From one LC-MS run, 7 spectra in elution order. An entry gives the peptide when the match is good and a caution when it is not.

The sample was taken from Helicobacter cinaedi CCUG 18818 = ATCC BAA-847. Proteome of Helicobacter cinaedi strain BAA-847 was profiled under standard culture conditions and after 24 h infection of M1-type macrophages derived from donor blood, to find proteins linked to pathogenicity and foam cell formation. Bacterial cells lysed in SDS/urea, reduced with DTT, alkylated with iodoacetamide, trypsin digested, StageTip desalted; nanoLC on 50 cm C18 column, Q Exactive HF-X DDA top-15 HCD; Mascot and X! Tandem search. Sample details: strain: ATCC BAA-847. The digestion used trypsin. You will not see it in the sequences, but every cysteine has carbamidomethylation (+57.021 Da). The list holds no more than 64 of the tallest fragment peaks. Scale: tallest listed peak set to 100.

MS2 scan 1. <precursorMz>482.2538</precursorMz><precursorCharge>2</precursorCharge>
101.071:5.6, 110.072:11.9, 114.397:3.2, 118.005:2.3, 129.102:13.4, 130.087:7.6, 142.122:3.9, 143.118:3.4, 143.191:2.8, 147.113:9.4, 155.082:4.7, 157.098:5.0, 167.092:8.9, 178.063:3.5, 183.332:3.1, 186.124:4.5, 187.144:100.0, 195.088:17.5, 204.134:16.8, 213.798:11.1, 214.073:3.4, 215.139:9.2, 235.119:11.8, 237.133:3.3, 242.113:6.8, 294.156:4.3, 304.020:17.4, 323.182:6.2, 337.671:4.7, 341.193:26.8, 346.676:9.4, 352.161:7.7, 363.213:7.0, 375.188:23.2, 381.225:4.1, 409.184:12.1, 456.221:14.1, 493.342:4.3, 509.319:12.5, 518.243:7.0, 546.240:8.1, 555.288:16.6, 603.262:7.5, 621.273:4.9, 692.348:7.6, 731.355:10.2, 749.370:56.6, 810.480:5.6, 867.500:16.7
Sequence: no confident match

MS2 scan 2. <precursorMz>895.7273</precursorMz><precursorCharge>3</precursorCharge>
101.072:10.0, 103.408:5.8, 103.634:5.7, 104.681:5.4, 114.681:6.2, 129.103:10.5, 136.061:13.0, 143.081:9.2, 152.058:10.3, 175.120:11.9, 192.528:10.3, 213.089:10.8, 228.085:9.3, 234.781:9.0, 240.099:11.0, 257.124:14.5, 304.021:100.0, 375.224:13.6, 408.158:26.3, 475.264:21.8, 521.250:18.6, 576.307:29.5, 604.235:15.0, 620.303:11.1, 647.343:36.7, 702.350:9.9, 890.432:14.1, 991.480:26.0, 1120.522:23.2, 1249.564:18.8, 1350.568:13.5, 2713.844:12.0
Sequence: not identified

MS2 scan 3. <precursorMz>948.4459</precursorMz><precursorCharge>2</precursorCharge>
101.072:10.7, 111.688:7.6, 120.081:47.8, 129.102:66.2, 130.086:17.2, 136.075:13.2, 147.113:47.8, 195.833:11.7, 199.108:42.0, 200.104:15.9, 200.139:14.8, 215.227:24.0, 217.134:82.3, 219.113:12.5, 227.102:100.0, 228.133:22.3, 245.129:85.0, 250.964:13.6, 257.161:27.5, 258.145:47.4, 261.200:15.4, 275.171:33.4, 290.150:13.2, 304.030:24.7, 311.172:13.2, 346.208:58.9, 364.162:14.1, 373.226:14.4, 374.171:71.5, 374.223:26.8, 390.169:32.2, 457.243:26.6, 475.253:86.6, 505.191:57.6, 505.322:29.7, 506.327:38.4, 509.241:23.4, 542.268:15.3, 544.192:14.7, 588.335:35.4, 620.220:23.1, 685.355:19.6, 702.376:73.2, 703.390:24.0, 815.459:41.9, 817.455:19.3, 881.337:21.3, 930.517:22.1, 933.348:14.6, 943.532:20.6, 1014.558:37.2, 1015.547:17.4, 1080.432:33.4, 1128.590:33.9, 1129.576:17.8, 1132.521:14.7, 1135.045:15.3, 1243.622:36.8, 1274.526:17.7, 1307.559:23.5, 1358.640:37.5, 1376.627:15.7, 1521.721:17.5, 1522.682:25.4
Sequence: unidentified

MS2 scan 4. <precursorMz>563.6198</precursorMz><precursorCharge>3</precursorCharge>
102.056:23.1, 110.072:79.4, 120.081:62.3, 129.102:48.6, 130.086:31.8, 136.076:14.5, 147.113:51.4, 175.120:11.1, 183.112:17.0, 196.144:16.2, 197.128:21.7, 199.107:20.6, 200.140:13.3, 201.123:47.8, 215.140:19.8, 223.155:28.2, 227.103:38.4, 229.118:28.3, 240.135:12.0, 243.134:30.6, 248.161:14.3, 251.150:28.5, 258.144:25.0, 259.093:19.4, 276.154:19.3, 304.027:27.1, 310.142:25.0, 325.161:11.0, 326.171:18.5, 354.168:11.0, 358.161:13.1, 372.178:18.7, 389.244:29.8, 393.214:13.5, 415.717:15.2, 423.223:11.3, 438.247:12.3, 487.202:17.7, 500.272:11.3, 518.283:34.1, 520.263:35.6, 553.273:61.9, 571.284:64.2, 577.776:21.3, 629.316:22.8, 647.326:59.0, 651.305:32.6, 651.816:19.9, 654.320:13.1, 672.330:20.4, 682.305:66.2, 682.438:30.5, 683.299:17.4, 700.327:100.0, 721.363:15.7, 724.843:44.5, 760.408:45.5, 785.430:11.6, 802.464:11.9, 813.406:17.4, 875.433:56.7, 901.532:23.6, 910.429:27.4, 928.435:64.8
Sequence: not identified

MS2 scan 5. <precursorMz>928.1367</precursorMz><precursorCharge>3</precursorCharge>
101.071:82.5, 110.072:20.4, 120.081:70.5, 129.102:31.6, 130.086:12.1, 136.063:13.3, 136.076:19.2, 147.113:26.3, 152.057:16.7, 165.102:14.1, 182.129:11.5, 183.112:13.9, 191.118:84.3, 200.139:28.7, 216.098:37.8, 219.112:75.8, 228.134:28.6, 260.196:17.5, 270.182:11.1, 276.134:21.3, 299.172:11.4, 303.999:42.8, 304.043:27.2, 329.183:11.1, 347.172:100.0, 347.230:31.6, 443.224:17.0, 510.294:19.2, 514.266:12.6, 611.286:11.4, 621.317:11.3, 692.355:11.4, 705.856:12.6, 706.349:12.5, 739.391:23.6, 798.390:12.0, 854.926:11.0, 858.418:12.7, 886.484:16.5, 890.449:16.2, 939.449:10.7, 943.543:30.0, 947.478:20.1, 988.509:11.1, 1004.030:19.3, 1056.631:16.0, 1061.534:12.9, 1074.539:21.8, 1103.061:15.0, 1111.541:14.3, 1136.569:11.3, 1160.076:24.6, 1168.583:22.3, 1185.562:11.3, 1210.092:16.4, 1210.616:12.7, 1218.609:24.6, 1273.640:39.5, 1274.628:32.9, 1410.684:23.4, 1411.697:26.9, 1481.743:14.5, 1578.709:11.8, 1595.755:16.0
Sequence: unidentified

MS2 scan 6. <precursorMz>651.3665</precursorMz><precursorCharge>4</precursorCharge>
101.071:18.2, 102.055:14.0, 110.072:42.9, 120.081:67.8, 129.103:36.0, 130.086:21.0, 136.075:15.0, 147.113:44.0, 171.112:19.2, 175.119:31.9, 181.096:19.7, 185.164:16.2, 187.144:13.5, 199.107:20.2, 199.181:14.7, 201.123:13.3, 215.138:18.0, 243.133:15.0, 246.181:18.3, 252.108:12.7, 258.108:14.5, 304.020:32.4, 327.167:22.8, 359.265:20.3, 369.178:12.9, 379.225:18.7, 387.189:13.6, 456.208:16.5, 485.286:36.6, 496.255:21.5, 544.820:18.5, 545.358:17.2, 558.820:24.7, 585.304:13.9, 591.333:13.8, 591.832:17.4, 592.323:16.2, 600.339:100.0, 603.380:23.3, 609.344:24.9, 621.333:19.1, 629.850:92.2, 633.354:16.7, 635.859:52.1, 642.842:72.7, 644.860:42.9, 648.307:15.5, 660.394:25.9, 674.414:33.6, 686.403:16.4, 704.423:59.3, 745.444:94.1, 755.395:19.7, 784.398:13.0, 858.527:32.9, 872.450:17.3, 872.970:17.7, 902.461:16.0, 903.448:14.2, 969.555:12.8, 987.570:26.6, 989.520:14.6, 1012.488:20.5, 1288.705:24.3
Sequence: no confident match

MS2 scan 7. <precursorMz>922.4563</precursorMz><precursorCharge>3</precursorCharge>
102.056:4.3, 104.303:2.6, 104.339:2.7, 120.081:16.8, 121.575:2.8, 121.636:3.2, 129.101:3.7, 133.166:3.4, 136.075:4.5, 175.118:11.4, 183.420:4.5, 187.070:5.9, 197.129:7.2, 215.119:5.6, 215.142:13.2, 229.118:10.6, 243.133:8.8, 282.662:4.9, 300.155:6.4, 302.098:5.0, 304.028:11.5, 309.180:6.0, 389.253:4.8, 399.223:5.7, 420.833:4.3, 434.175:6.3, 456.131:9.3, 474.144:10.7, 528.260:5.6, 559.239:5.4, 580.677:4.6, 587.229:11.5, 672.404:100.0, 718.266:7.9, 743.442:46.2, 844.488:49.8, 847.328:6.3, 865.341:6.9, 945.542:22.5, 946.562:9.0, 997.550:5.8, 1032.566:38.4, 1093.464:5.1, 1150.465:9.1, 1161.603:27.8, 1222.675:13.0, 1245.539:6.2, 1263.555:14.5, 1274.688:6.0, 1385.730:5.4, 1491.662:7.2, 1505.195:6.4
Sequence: unidentified